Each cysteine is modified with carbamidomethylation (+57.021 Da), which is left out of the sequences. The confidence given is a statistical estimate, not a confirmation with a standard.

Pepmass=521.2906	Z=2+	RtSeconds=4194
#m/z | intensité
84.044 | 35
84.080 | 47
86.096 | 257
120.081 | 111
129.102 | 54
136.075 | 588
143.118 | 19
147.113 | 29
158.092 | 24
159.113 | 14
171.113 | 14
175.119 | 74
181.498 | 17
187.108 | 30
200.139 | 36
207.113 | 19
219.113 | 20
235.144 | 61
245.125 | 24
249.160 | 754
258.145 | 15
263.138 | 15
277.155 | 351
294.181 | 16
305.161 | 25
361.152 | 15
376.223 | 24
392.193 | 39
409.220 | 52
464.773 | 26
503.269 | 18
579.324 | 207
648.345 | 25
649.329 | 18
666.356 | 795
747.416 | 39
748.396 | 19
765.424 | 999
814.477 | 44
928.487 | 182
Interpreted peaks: 175.12 = y1, 409.22 = y3, 579.32 = y5, 666.36 = y6, 765.42 = y7, 928.49 = y8, 277.16 = b2, 376.22 = b3, 158.09 = y1-NH3, 305.16 = y2-NH3, 392.19 = y3-NH3, 648.35 = y6-H2O, 649.33 = y6-NH3, 747.42 = y7-H2O, 748.40 = y7-NH3, 249.16 = a2, 143.12 = GL-CO internal, 159.11 = VS-CO internal, 171.11 = GL internal, 187.11 = VS internal, 235.14 = YV-CO internal, 258.15 = SGL internal, 263.14 = YV internal, 86.10 = Imm-L/I, 120.08 = Imm-F, 136.08 = Imm-Y
Top candidate: LYVSGLSFR, 0.99
Modified residues: none
Molecular formula: C49H76N12O13
Precursor mass error: +1.1 ppm
Source protein: RRM domain-containing protein (KIW84_013438, A0A9D5BK45)
Position in protein: 105-113
Precursor neutral mass: 1040.567 Da

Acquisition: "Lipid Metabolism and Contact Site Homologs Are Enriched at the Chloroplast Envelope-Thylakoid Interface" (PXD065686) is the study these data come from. The sample originates from Lathyrus oleraceus. Experimental condition: material: chloroplast membrane fraction; extract: sucrose gradient membrane fraction, in-gel tryptic digest. Protease: trypsin. The measurements were made on Orbitrap Eclipse.